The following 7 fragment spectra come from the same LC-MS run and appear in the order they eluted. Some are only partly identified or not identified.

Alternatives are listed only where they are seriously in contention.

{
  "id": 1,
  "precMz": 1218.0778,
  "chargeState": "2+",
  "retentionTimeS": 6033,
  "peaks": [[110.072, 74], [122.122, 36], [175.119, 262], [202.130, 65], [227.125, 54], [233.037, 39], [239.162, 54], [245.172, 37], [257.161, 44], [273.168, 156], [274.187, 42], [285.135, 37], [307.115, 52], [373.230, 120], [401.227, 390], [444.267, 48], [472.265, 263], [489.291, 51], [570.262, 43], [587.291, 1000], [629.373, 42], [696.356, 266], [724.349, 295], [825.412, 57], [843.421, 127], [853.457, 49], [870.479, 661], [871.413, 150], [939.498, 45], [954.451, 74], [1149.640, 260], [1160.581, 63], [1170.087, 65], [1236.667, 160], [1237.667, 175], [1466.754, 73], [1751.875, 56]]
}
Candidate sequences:
1. [+144.1021]-GAQADHFTESPLS[+79.9663]PGSQVQVR (99%)
Precursor error: +0.4 ppm
Peak identities:
b5: 587.29
y8: 870.48
b3: 401.23
b6: 724.35
a6: 696.36
b4: 472.27
y1: 175.12
y11-H3PO4: 1149.64
y12-H3PO4 isotope: 1237.67
y12-H3PO4: 1236.67
b2: 273.17
b7: 871.41
a7: 843.42
a3: 373.23
b8-H2O: 954.45
Imm-H: 110.07
y14-H3PO4: 1466.75
b1: 202.13
y8-NH3: 853.46
a4: 444.27
y9-H3PO4: 939.50
y2-NH3: 257.16
b5-NH3: 570.26
y2: 274.19
y5: 629.37
a2: 245.17
int. HF: 285.14

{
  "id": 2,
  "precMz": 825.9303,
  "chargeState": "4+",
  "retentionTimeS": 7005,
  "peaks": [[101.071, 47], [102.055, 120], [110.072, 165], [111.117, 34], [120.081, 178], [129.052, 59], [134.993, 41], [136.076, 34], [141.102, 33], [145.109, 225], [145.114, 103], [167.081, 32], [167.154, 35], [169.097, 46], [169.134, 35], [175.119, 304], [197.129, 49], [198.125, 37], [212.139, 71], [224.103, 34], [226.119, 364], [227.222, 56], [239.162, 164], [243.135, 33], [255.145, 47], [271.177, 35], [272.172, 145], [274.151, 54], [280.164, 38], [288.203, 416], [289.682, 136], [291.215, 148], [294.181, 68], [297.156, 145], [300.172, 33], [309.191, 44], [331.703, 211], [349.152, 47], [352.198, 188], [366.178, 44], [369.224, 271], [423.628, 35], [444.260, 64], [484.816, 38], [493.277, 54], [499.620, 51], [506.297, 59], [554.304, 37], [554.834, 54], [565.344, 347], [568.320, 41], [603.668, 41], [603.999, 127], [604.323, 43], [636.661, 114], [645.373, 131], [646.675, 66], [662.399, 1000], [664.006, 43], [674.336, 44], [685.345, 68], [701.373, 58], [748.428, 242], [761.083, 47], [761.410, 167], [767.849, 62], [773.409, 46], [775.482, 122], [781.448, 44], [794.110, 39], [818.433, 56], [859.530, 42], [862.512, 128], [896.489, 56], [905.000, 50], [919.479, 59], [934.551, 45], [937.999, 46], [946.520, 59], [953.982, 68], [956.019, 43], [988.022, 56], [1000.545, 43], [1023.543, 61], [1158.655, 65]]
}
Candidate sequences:
1. [+144.1021]-ELAGAK[+144.1021]VERPSS[+79.9663]PFSM[+15.9949]APQASLPPVPPR (75%)
2. [+144.1021]-ELAGAK[+144.1021]VERPS[+79.9663]SPFSM[+15.9949]APQASLPPVPPR (15%)
Protein: E3 ubiquitin-protein ligase CBL (Cbl, P22682)
Taxon: Mus musculus
Peak identities (first sequence):
y6: 662.40
int. PQ: 226.12
y5: 565.34
y1: 175.12
y3: 369.22
b12-H3PO4++: 748.43
whole tag: 145.11
y6++: 331.70
y3-NH3: 352.20
Imm-F: 120.08
int. APQ: 297.16
y2: 272.17
y6-NH3: 645.37
y8: 862.51
y7: 775.48
Imm-E: 102.06
int. PPV: 294.18
b15-H2O++: 953.98
y11: 1158.66
b14++: 919.48
b1: 274.15
int. PV: 197.13
Imm-Q: 101.07
y2-NH3: 255.15
int. AP: 169.10
b5-H2O: 568.32
int. PQ-CO: 198.13
int. PV-CO: 169.13
int. AP-CO: 141.10

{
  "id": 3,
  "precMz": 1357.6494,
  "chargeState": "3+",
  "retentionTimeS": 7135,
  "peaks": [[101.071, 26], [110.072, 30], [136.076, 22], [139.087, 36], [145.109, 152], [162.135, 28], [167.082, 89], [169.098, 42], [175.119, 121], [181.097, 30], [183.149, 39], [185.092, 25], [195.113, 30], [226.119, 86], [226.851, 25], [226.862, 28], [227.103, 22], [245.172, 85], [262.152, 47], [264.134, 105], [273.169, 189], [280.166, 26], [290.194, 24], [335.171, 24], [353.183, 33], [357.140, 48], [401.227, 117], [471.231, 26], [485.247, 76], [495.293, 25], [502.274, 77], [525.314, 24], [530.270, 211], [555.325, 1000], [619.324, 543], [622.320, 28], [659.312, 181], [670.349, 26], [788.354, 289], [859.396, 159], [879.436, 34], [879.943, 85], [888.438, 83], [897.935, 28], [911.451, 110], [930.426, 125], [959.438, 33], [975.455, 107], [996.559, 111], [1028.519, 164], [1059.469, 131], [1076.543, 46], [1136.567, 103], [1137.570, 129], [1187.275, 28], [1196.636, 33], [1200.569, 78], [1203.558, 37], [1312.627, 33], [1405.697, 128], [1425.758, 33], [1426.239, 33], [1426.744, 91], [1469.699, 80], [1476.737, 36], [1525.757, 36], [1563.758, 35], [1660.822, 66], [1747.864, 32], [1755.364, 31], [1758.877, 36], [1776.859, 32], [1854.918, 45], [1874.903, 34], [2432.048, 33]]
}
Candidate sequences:
1. [+144.1021]-QQEEEAAEPRPPTPAPLS[+79.9663]PPPSAPTAPQPSGDPLM[+15.9949]SR (60%)
2. [+144.1021]-QQEEEAAEPRPPT[+79.9663]PAPLSPPPSAPTAPQPSGDPLM[+15.9949]SR (25%)
Protein: Phostensin (Ppp1r18, Q8BQ30)
Taxon: Mus musculus
Peak identities (first sequence):
y5-CH4SO: 555.33
y5: 619.32
b5: 788.35
b3: 530.27
b1: 273.17
b4: 659.31
b6: 859.40
whole tag: 145.11
b8: 1059.47
y11-CH4SO isotope: 1137.57
b7: 930.43
y1: 175.12
b2: 401.23
y18++: 911.45
y9: 975.46
y11-CH4SO: 1136.57
int. PS-H2O: 167.08
int. PQ: 226.12
a1: 245.17
b15++: 888.44
y14: 1469.70
y11: 1200.57
a3: 502.27
y17-CH4SO: 1660.82
int. PSGD: 357.14
y2: 262.15
b19-H3PO4++: 1076.54
b16-H2O: 1854.92
int. PA: 169.10
y15-CH4SO: 1476.74
b15-H2O++: 879.44
int. PPSA: 353.18
b10: 1312.63
int. PP: 195.11
y6-CH4SO: 670.35
Imm-Q: 101.07
int. PS: 185.09
int. EP: 227.10

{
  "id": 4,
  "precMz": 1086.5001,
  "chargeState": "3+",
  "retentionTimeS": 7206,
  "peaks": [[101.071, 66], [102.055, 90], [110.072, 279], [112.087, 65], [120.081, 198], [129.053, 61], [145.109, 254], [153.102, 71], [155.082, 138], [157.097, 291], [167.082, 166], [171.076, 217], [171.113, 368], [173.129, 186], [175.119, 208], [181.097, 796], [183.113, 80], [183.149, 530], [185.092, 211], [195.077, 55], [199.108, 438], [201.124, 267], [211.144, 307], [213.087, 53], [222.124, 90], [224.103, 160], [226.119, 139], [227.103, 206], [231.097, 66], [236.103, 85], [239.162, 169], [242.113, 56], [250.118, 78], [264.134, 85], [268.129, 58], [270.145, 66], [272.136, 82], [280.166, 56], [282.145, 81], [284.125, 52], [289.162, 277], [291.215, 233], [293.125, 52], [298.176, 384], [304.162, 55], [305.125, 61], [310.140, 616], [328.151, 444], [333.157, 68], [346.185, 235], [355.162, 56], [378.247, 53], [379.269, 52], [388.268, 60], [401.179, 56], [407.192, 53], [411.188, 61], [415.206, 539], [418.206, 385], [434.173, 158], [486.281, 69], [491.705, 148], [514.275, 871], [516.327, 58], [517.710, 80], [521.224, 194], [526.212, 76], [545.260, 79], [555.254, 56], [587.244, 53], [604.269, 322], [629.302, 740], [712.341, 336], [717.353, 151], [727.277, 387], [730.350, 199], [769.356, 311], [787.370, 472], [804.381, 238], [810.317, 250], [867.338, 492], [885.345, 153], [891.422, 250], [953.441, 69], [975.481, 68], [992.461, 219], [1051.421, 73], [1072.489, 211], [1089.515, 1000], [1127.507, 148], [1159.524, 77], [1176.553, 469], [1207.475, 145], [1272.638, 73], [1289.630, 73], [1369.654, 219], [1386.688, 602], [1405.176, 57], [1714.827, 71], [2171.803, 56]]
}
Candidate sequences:
1. [+144.1021]-SNS[+79.9663]VDTGPSSSLSTPTEPLSPTSSLGEERN (98%)
Precursor error: +1.3 ppm
Protein: Glycogen [starch] synthase, muscle (Gys1, Q9Z1E4)
Taxon: Mus musculus
Peak identities:
y10: 1089.52
b4-H3PO4: 514.28
int. TP-H2O: 181.10
b5-H3PO4: 629.30
int. PTE-H2O: 310.14
y13: 1386.69
b3-H3PO4: 415.21
int. PL-CO: 183.15
b7-H2O: 867.34
b7-H3PO4: 787.37
y11: 1176.55
int. PTE: 328.15
int. TP: 199.11
b5: 727.28
y3: 418.21
int. PLS: 298.18
int. LG: 171.11
y5: 604.27
int. PL: 211.14
int. PS-CO: 157.10
y2: 289.16
int. SL: 201.12
whole tag: 145.11
b6-H2O: 810.32
y8: 891.42
y7: 804.38
b2: 346.19
y9: 992.46
y13-NH3: 1369.65
y10-NH3: 1072.49
int. PS: 185.09
int. EP: 227.10
b6-H3PO4: 730.35
int. SL-CO: 173.13
int. PS-H2O: 167.08
int. GPS-H2O: 224.10
b7: 885.35
y6: 717.35
int. GP: 155.08
Imm-E: 102.06
y2-NH3: 272.14
int. SL-H2O: 183.11
y10++: 545.26
y11-NH3: 1159.52
y12: 1289.63
b9-H2O: 1051.42
int. TE: 231.10
Imm-R-NH3: 112.09
int. GPS: 242.11
y3-NH3: 401.18
int. PLS-H2O: 280.17
int. TE-H2O: 213.09
y5-NH3: 587.24

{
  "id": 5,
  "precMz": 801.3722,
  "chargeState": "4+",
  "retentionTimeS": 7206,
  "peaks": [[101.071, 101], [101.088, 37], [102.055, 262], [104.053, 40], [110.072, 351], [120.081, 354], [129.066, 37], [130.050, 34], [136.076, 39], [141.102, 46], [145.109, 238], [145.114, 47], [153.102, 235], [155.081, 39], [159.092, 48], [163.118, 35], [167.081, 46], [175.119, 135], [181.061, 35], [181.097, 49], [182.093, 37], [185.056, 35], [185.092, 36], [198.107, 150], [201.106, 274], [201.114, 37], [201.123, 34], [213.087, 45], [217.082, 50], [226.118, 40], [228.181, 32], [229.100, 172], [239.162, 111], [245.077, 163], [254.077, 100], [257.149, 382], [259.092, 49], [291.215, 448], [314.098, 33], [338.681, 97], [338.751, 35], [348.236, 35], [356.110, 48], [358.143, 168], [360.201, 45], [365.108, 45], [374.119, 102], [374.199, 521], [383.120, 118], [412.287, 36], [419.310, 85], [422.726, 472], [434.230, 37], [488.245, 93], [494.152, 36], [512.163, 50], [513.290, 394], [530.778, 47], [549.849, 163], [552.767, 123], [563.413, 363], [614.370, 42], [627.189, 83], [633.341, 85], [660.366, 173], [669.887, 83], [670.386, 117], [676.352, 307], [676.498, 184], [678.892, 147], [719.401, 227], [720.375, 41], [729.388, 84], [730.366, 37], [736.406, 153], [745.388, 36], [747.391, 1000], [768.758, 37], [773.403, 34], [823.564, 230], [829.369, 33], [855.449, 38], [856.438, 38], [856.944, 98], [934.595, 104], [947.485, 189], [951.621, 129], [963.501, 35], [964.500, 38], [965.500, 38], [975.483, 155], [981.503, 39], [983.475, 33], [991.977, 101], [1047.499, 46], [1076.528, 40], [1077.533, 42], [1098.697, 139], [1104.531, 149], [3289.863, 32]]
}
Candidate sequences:
1. [+144.1021]-RPDYAPMESS[+79.9663]DEEDEEFQFIK[+144.1021]K[+144.1021] (55%)
2. [+144.1021]-RPDYAPMES[+79.9663]SDEEDEEFQFIK[+144.1021]K[+144.1021] (45%)
Protein: Microfibrillar-associated protein 1A (Mfap1a, C0HKD8)
Taxon: Mus musculus
Peak identities (first sequence):
b5: 747.39
b5++: 374.20
b6++: 422.73
y1: 291.22
b3: 513.29
b3++: 257.15
y2: 563.41
Imm-F: 120.08
b4: 676.35
int. PM-CO: 201.11
Imm-E: 102.06
whole tag: 145.11
y4: 823.56
a5: 719.40
a7: 947.49
y3: 676.50
int. PM: 229.10
int. PME: 358.14
y6++: 549.85
int. DE: 245.08
b7: 975.48
y9++: 736.41
b8: 1104.53
y8++: 678.89
y6: 1098.70
y5: 951.62
b8++: 552.77
y8-H2O++ isotope: 670.39
y5-NH3: 934.60
int. DEE: 374.12
Imm-Q: 101.07
b4++: 338.68
b7++: 488.25
y8-H2O++: 669.89
int. ES: 217.08
int. EE: 259.09
int. DEE-H2O: 356.11
int. PD: 213.09
y7++: 614.37
a8 isotope: 1077.53
Imm-M: 104.05
a8: 1076.53
Imm-Y: 136.08
y11-H2O++: 856.44
b5-NH3: 730.37
y4++: 412.29
int. PD-CO: 185.09
y3++: 338.75

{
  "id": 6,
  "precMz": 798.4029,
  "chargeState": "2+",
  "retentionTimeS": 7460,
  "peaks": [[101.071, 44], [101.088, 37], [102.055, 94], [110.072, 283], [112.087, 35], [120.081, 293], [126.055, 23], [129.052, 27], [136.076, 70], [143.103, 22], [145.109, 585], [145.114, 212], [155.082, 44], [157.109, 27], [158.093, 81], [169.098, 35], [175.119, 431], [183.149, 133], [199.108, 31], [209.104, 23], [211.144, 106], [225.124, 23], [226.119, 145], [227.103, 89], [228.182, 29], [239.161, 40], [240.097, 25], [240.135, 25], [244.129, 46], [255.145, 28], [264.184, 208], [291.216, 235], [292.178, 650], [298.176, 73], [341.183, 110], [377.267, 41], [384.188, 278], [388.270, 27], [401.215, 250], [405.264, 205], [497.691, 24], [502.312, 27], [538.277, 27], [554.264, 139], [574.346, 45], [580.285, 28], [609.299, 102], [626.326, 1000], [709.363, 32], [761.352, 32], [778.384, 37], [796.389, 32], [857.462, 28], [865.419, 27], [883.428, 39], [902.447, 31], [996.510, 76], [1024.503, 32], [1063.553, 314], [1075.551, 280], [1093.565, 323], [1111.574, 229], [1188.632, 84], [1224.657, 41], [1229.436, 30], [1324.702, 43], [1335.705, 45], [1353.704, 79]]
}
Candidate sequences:
1. [+144.1021]-FLPISST[+79.9663]PQPER (80%)
2. [+144.1021]-FLPISS[+79.9663]TPQPER (10%)
3. [+144.1021]-FLPIS[+79.9663]STPQPER (5%)
Protein: Protein spire homolog 1 (Spire1, Q52KF3)
Taxon: Mus musculus
Peak identities (first sequence):
y5: 626.33
b1: 292.18
whole tag: 145.11
y1: 175.12
y10-H3PO4: 1093.57
Imm-F: 120.08
y3-NH3: 384.19
y3: 401.22
a1: 264.18
b2: 405.26
int. PQ: 226.12
int. LP-CO: 183.15
int. LP: 211.14
y5-NH3: 609.30
Imm-E: 102.06
int. PE: 227.10
y1-NH3: 158.09
y9-H3PO4: 996.51
int. PIS: 298.18
Imm-Q: 101.07
a2: 377.27
y8-H3PO4: 883.43
Imm-R-NH3: 112.09
y6-H3PO4: 709.36
y7-H3PO4: 796.39
int. PE-CO: 199.11
y1-H2O: 157.11
b3: 502.31

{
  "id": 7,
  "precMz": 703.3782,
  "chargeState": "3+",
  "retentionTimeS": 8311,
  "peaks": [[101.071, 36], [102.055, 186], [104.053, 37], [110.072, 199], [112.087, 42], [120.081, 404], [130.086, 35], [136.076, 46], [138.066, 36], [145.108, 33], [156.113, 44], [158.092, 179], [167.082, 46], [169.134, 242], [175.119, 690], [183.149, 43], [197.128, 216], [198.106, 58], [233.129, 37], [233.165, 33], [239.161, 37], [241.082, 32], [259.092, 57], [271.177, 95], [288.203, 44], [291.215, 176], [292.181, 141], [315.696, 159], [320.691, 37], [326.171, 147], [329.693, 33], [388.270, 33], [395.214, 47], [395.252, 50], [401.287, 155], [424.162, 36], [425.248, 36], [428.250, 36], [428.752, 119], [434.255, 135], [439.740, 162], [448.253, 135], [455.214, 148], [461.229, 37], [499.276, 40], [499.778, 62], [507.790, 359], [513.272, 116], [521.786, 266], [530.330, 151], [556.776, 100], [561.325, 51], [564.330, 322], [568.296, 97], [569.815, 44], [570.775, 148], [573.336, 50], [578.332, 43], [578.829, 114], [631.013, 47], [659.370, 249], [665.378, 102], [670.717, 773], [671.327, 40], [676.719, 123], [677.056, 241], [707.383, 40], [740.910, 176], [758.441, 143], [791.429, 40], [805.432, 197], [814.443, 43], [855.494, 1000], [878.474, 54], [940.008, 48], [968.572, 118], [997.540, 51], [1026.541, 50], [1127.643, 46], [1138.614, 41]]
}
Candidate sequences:
1. [+144.1021]-RGS[+79.9663]RGPSAFIPVEEILR (95%)
Precursor error: +3.2 ppm
Protein: Sestrin-2 (Sesn2, P58043)
Taxon: Mus musculus
Peak identities:
y7: 855.49
precursor-H3PO4+++: 670.72
y1: 175.12
Imm-F: 120.08
b9-H3PO4++: 521.79
y5: 659.37
int. PV-CO: 169.13
int. PV: 197.13
b14-H3PO4++: 805.43
Imm-E: 102.06
y1-NH3: 158.09
b13-H3PO4++: 740.91
y3: 401.29
y4: 530.33
b9++: 570.78
int. PVEE: 455.21
int. PVE: 326.17
y6: 758.44
b4-H3PO4++: 292.18
b8-H3PO4++: 448.25
y8: 968.57
int. PVEEI: 568.30
y2-NH3: 271.18
int. EE: 259.09
y2: 288.20
b10-H3PO4++: 578.33
Imm-R-NH3: 112.09
b5-H3PO4++: 320.69
y7++: 428.25
whole tag: 145.11
int. EE-H2O: 241.08

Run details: In terms of species, the sample is from Mus musculus. The study asks how type I interferon (IFN-α) changes protein phosphorylation in the brain. Primary mouse microglia and astrocytes were treated with IFN-α for 0, 5, 15 and 30 min, and cerebella of transgenic GIFN39 mice with brain-targeted IFN-α production were compared with wild-type mice. Conditions were multiplexed with isobaric labels, and peptides were split into phospho-enriched and non-phosphorylated populations with HILIC fractionation. Conditions of this sample: material: primary astrocytes; extract: singly phosphorylated peptides; fraction: 2. Digestion enzyme: trypsin. The mass spectrometer was Q Exactive.